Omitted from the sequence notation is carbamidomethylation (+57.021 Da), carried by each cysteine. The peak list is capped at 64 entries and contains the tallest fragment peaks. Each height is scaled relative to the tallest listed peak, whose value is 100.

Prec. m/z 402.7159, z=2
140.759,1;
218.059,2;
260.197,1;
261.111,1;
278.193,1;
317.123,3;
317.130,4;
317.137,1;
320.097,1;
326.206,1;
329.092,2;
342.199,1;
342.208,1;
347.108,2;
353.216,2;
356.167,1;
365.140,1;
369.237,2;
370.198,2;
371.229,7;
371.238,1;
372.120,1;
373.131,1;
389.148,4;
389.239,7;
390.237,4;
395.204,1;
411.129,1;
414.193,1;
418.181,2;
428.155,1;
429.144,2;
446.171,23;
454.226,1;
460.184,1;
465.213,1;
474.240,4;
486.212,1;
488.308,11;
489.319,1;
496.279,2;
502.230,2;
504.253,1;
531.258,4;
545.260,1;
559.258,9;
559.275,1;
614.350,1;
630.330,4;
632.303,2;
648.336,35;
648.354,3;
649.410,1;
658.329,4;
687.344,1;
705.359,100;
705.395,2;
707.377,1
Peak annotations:
- y2, 260.20
- y3, 389.24
- y4, 488.31
- y5, 648.34
- y6, 705.36
- b3, 317.13
- b6, 658.33
- y3-H2O, 371.23
- y5-H2O, 630.33
- y6-H2O, 687.34
- int. GC, 218.06
- int. VEI, 342.20
- int. CVE, 389.15
- int. GCVE, 446.17
- int. CVEI, 502.23
Top candidate: VGCVEIK
Assignment confidence: 99%
Monoisotopic mass: 803.4211 Da
Bonds covered: 6 of 6
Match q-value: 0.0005
Protein: Superoxide dismutase family protein (D1631_03185, A0A3M7TDQ3)
Organism: Chryseobacterium nematophagum
Precursor neutral mass: 803.417 Da

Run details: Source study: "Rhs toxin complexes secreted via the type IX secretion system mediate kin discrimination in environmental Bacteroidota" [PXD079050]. Sample origin: Chryseobacterium nematophagum. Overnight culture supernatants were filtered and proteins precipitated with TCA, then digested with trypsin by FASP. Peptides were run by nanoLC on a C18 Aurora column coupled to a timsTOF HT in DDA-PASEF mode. Sample details: material: culture supernatant (secreted proteins); genotype: wild type; time: overnight culture; extract: TCA precipitation. For digestion, trypsin was used. Tandem mass spectra were obtained on timsTOF HT.